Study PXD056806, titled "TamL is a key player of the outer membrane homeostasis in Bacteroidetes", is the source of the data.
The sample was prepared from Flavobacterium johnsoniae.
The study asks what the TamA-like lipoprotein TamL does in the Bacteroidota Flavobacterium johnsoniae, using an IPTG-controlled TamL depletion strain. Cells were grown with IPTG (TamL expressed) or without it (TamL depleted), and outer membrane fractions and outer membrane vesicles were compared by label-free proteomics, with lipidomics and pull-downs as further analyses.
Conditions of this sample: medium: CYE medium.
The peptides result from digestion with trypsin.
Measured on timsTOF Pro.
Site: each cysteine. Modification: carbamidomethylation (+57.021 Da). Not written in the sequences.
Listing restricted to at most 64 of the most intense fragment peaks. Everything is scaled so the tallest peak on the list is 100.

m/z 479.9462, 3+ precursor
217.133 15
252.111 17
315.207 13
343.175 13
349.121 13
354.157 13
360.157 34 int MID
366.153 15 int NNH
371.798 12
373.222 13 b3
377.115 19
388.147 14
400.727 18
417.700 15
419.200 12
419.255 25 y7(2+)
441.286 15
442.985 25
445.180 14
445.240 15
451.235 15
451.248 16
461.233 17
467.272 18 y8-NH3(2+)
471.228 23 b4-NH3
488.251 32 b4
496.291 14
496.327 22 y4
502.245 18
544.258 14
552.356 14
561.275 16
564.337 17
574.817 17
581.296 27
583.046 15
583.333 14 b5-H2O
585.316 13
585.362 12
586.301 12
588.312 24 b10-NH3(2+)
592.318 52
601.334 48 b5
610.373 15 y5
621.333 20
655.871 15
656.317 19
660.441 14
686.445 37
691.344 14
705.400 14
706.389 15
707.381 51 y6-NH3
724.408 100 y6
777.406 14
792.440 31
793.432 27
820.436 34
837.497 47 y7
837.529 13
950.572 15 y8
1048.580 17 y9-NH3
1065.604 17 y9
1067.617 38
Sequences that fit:
* KMIDILNNHIVK (confident, 99%)
Molecular formula: C64H112N18O17S | Monoisotopic mass: 1436.8174 Da | Precursor mass error: -0.4 ppm | Matched intensity: 39% | Backbone bonds with an ion: 6 of 11 | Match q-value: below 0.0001 | Protein's organism: Flavobacterium johnsoniae | Observed mass: 1436.817 Da